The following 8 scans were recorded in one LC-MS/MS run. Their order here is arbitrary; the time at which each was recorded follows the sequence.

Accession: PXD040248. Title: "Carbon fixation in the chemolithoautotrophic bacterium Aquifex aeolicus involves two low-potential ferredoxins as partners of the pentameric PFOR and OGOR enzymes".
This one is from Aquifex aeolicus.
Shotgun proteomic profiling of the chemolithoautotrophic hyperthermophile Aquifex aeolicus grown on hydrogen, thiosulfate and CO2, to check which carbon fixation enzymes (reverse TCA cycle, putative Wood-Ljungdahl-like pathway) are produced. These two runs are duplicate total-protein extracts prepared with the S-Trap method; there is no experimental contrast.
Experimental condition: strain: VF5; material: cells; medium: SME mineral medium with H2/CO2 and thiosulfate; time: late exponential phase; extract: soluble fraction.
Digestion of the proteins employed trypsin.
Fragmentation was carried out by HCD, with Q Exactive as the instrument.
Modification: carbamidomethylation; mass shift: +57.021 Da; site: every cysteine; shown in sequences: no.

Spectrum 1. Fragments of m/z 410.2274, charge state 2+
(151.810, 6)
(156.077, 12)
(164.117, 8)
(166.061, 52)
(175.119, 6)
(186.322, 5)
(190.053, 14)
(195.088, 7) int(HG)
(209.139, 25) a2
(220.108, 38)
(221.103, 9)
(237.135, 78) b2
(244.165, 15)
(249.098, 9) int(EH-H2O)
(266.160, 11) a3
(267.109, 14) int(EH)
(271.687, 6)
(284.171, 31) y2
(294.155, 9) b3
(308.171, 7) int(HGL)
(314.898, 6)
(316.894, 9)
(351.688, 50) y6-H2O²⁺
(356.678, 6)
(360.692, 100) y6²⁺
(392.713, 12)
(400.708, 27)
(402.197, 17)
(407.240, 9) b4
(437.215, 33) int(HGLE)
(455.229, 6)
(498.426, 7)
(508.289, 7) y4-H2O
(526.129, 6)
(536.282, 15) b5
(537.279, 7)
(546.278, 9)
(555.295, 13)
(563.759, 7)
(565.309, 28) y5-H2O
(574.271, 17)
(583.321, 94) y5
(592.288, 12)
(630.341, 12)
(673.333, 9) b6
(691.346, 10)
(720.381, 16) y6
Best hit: VHGLEHK, confident, 99%
Eluted at 9.5 min

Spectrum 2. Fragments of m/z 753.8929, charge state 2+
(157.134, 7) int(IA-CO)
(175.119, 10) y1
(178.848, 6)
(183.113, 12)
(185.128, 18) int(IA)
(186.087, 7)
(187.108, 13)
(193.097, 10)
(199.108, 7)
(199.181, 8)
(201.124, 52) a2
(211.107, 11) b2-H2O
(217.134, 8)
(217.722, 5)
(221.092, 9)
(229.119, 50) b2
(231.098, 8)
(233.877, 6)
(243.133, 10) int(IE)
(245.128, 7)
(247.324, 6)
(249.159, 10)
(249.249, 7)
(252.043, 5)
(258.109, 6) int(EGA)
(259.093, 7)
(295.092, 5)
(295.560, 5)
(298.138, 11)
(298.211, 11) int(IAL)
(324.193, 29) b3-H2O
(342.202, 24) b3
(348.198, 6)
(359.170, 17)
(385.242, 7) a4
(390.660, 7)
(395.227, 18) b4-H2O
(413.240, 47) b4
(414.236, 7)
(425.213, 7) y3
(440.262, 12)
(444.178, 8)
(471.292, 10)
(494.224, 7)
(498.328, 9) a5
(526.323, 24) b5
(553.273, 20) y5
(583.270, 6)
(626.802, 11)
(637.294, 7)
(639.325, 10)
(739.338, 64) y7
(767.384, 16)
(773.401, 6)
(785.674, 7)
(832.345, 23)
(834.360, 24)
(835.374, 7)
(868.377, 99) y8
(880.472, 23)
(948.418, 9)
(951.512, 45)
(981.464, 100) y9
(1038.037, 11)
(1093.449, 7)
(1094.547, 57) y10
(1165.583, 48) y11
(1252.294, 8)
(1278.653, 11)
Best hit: EVIALIEGEGAYSR, confident, 99%
Probably co-isolated: EEANIALQGMYLR, 2+, precursor 754.38. Ions: b2 259.093, y5 639.325, y6 767.384, y7 880.472, y8 951.512
Eluted at 113.5 min

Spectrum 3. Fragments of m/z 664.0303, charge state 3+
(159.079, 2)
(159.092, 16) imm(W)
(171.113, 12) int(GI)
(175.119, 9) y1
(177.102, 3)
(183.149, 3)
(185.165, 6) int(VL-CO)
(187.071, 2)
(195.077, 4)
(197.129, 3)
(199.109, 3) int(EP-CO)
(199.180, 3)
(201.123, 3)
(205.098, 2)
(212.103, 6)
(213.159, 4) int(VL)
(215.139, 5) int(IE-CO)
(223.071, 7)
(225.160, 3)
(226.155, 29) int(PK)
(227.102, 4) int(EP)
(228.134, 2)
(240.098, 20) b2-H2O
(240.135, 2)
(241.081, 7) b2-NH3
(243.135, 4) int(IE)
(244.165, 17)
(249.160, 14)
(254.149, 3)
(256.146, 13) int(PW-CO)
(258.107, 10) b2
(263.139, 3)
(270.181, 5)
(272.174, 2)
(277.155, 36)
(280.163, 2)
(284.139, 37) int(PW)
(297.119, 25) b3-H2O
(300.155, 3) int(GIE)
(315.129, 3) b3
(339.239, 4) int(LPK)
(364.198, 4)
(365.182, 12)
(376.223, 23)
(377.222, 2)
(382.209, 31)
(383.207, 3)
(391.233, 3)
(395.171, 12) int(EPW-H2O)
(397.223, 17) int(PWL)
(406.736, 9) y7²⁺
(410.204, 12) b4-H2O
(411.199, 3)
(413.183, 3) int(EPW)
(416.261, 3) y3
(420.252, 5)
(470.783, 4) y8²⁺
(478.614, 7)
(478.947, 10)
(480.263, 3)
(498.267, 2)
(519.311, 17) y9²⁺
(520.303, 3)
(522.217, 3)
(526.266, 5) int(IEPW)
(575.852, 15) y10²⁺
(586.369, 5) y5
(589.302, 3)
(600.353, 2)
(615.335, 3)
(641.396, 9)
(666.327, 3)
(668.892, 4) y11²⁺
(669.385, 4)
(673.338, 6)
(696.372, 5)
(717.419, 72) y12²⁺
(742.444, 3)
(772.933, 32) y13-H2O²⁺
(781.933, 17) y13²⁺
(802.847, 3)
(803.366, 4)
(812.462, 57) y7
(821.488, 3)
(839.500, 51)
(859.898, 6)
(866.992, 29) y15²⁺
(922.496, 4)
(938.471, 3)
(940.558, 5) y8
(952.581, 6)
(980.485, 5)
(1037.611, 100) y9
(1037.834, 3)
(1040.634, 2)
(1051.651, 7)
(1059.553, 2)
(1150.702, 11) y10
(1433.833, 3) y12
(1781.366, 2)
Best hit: EQGIEPWLPKPEAVLQR, confident, 99%
Eluted at 125.5 min

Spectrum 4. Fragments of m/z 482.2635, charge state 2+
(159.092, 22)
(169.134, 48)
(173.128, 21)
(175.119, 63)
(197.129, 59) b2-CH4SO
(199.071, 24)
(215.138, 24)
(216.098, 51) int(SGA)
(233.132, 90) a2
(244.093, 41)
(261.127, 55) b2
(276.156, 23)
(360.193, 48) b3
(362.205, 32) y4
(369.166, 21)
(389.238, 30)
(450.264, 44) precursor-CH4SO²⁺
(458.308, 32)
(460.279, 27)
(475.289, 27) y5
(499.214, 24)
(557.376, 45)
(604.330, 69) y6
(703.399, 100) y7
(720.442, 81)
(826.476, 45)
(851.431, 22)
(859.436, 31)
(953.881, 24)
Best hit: M[Oxidation]LVEISGAK, confident, 99%
Eluted at 58.8 min

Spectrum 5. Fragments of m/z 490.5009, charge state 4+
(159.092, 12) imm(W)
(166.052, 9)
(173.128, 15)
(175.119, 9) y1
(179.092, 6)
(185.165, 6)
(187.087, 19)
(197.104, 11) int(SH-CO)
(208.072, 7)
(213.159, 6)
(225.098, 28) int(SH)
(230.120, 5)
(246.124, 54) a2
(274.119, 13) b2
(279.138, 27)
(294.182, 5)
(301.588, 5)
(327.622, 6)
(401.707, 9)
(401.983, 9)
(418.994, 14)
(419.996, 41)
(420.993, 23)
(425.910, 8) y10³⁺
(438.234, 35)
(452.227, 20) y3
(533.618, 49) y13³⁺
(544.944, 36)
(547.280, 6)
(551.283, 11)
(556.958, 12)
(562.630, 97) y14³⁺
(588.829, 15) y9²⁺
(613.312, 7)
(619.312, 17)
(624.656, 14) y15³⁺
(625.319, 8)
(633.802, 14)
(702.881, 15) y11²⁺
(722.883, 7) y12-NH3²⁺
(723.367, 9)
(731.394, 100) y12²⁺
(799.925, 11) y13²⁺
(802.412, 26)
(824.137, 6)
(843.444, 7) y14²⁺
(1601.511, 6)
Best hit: SWSHGEVKRPETLNYR, confident, 99%
Eluted at 56.3 min

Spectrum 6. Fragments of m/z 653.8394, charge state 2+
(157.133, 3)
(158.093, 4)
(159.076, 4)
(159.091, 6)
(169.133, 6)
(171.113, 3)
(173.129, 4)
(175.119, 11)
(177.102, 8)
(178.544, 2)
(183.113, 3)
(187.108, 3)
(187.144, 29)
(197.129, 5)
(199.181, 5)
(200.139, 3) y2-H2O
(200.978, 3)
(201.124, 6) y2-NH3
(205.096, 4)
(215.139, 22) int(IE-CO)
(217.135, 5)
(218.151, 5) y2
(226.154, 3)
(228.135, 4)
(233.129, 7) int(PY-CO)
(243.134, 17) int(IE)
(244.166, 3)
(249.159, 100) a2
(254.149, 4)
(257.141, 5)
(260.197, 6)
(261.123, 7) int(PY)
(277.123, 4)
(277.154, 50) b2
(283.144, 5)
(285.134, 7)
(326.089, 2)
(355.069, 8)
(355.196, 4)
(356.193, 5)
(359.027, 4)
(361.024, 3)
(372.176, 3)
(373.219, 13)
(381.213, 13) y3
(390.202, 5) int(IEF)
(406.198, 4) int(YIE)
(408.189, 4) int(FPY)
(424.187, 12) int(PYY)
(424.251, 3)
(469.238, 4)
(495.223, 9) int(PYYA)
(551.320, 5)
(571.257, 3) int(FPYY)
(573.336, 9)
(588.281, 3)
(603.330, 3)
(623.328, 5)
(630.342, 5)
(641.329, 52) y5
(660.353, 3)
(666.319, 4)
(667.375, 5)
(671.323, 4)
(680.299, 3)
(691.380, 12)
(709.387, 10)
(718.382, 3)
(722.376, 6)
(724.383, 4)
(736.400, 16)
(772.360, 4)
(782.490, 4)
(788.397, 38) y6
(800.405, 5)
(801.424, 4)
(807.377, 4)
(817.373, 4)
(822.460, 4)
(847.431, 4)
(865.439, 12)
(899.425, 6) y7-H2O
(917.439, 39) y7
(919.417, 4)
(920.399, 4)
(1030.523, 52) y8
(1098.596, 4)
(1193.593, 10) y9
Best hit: LYIEFPYYAK, confident, 99%
Eluted at 127.4 min

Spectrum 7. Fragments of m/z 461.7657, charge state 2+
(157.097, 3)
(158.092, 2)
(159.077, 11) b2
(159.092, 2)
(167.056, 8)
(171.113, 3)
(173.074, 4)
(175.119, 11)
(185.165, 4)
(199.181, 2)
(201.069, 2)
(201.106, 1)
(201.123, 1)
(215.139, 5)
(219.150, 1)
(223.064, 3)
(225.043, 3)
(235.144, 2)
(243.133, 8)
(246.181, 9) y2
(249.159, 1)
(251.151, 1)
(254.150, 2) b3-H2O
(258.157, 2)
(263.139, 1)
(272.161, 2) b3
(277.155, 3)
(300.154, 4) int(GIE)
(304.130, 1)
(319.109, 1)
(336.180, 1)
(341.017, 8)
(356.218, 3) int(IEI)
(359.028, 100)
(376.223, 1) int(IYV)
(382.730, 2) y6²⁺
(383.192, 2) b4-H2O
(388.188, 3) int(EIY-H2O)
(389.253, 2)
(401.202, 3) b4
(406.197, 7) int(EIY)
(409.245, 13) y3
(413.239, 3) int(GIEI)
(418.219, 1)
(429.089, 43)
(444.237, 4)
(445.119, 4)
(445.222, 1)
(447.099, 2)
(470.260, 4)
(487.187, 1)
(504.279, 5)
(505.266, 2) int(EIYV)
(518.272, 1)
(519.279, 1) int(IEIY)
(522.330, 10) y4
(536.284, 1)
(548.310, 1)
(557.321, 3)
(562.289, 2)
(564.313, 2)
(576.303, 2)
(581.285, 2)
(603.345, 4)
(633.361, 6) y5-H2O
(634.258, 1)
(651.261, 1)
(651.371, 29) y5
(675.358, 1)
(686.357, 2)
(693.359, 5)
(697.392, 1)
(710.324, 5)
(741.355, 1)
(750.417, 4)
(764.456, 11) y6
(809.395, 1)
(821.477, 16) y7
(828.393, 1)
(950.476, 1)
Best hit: TGIEIYVK, confident, 99%
Eluted at 72.2 min

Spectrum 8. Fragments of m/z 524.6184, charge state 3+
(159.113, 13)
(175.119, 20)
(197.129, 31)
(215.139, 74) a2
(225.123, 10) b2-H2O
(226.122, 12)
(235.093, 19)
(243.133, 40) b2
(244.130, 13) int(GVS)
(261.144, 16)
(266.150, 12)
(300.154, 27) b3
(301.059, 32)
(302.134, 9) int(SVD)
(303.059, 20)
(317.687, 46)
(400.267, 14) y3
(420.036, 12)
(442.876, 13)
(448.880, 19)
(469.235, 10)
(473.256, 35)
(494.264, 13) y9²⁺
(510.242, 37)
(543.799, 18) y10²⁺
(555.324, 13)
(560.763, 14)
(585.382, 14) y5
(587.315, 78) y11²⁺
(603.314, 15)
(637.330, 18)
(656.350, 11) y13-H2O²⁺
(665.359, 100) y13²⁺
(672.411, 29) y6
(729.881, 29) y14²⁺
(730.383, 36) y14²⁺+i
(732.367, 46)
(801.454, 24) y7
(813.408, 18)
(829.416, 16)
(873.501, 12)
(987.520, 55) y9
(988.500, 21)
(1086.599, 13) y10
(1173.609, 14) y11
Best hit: IEGVSVDAESGKPRK, confident, 99%
Eluted at 35.6 min